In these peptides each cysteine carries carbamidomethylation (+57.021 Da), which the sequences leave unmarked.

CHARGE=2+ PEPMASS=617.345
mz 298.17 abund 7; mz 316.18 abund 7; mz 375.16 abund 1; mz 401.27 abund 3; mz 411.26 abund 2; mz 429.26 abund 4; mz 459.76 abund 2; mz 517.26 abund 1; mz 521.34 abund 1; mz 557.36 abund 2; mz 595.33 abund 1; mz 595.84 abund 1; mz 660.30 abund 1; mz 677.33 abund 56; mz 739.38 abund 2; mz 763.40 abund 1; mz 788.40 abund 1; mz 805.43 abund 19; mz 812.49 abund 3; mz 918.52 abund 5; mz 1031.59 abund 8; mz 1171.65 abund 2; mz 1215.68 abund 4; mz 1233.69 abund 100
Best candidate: TTLLKPGGYQR (confidence 0.90)
Formula: C55H92N16O16; Monoisotopic mass: 1232.6877 Da; Intensity explained: 91%; Cleavages seen: 4 of 10; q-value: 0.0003; Precursor neutral mass: 1232.675 Da; Cleavage: one end was not made by the enzyme; Residues whose order the peaks leave open: P6-R11
Identified fragments: 298.17 (b3-H2O) | 316.18 (b3) | 375.16 (PGGY internal) | 411.26 (b4-H2O) | 429.26 (b4) | 459.76 (y8 2+) | 557.36 (b5) | 660.30 (y6-NH3) | 677.33 (y6) | 788.40 (y7-NH3) | 805.43 (y7) | 918.52 (y8) | 1031.59 (y9) | 1233.69 (prec)

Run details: Digest: trypsin.